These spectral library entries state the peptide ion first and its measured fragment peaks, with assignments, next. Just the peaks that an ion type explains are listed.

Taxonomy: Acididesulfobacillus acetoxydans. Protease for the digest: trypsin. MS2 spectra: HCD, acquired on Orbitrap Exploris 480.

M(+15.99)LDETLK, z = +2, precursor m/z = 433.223
102.056 54 immonium E
104.053 35 immonium M
129.103 395 y1-H2O
130.087 212 y1-NH3
147.114 432 y1
197.130 26 b2-CH4SO
233.133 345 a2
242.187 30 y2-H2O
260.199 114 y2
261.129 59 b2
312.157 31 b3-CH4SO
328.117 39 DET-H2O internal
346.124 83 DET internal
361.245 99 y3
401.223 999 parent-CH4SO^2+
424.709 47 parent-NH3^2+
441.203 79 b4-CH4SO
472.277 69 y4-H2O
490.291 128 y4
542.247 120 b5-CH4SO
587.306 42 y5-H2O
605.317 595 y5
655.330 94 b6-CH4SO
718.403 206 y6
Probability correct: 99%

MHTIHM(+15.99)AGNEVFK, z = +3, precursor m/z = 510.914
104.053 159 immonium M
110.072 271 immonium H
120.081 326 immonium F
129.103 430 y1-H2O
130.087 82 y1-NH3
147.114 437 y1
239.113 103 HT internal
241.113 59 a2
269.107 191 b2
276.170 98 y2-H2O
294.183 999 y2
310.653 81 b5^2+
352.200 50 HTI internal
384.169 48 b6^2+
489.580 55 parent-CH4SO^3+
492.747 113 y9-CH4SO^2+
496.221 54 b9-H2O^2+
524.747 108 y9^2+
569.744 85 b10^2+
619.273 89 b11^2+
620.297 43 b5
631.815 45 y11^2+
693.354 87 y6
764.388 145 y7
847.436 63 y8-CH4SO
Probability correct: 99%

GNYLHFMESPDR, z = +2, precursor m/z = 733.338
110.072 299 immonium H
136.076 334 immonium Y
172.072 180 b2
175.119 329 y1
285.134 81 HF internal
335.137 483 b3
474.232 275 y4
509.724 478 y8^2+
557.284 131 a5
566.261 97 y9^2+
585.277 259 b5
603.271 164 y5
647.807 90 y10^2+
704.822 84 y11^2+
724.827 138 parent-NH3^2+
863.381 60 b7
881.386 999 y7
1018.446 951 y8
1079.464 65 b9
1131.532 186 y9
Probability correct: 99%